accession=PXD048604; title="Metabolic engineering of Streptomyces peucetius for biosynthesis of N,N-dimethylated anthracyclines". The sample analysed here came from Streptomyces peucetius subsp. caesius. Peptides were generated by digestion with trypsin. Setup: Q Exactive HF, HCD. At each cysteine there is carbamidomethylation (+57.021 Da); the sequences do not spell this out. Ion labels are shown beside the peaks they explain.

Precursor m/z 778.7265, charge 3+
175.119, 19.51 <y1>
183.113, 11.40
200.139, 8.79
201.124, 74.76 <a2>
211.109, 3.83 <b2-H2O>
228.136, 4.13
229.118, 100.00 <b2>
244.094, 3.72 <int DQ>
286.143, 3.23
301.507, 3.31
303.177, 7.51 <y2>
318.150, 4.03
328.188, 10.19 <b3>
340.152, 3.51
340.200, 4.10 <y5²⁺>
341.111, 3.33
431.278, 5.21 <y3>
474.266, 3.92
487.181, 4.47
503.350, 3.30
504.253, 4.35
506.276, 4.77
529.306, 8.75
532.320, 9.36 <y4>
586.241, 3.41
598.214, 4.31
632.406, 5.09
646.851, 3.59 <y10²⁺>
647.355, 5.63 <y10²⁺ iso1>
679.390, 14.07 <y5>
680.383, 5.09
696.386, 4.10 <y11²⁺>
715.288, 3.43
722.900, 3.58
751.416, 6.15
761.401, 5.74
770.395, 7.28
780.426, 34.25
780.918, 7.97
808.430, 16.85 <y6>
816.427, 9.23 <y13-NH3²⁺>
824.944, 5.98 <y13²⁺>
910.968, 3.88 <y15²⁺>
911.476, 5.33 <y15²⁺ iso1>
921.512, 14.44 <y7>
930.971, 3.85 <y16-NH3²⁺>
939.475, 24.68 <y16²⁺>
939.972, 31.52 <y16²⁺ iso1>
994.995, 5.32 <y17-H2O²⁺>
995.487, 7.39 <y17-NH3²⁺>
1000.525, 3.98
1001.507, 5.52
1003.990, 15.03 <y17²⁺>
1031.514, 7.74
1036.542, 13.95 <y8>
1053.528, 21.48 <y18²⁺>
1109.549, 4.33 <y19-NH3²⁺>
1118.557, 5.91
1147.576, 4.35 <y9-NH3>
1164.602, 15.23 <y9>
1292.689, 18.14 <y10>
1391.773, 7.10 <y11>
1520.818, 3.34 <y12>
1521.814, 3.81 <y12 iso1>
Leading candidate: VEVEGGDQEVKQDIEFTKQR [0.99]
PTMs: none
Formula: C99H160N28O37
Theoretical neutral mass: 2333.1499 Da
Mass error: +3.3 ppm
Bonds covered: 17 of 19
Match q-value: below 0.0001
Species: Streptomyces peucetius
Residues the ladder does not order: V1-E2, G6-D7